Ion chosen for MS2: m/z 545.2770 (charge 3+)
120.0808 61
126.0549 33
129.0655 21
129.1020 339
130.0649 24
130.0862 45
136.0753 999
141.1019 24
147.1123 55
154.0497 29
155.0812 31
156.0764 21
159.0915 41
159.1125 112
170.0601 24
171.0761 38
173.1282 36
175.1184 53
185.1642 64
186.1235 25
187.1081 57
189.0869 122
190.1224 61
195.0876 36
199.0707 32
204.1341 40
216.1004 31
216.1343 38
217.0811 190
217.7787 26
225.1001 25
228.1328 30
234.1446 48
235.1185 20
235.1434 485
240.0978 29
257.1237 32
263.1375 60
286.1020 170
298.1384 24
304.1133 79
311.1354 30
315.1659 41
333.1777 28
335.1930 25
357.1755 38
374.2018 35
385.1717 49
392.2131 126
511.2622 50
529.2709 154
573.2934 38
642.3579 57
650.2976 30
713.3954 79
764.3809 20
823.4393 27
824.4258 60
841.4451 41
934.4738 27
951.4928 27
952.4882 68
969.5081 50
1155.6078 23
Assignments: {"129.10": "y(1)-H2O", "130.09": "y(1)-NH3", "136.08": "immonium Y", "147.11": "y(1)", "159.09": "y(3)-H2O++", "159.11": "internal VS-CO", "171.08": "internal TS-H2O", "187.11": "internal VS", "189.09": "internal TS", "195.09": "internal HG", "199.07": "internal SE-H2O", "216.13": "y(2)-H2O", "217.08": "internal SE", "228.13": "internal VQ", "234.14": "y(2)", "235.14": "a(2)", "257.12": "internal QQ", "263.14": "b(2)", "286.10": "internal SES-H2O", "304.11": "internal SES", "315.17": "internal SVQ", "335.19": "y(3)", "374.20": "y(4)-H2O", "392.21": "y(4)", "511.26": "y(5)-H2O", "529.27": "y(5)", "642.36": "y(6)", "713.40": "y(7)", "823.44": "y(8)-H2O", "824.43": "y(8)-NH3", "841.45": "y(8)", "951.49": "y(9)-H2O", "952.49": "y(9)-NH3", "969.51": "y(9)", "1155.61": "y(11)"}
Possible peptides:
#1 YVSESVQQALHGTSK - 0.99
Mods: none; Elemental formula: C70H112N20O25; Calculated mass: 1632.8107 Da; Error: -1.0 ppm; Bonds covered: 11 of 14; Protein match: Glucose-repressible gene protein (ALT_7230, A0AAN5YLY5); Protein positions: 10-24; Order taken from the database: Y1-V2, S3-E4, S5-V6

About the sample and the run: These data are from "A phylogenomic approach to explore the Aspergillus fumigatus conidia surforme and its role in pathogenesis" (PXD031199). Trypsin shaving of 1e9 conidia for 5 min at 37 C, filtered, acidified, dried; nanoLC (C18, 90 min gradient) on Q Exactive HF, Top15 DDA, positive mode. Experimental condition: material: conidial surface peptides (trypsin shaving); medium: potato dextrose agar. Cleaved with trypsin. The spectra were recorded on Q Exactive HF.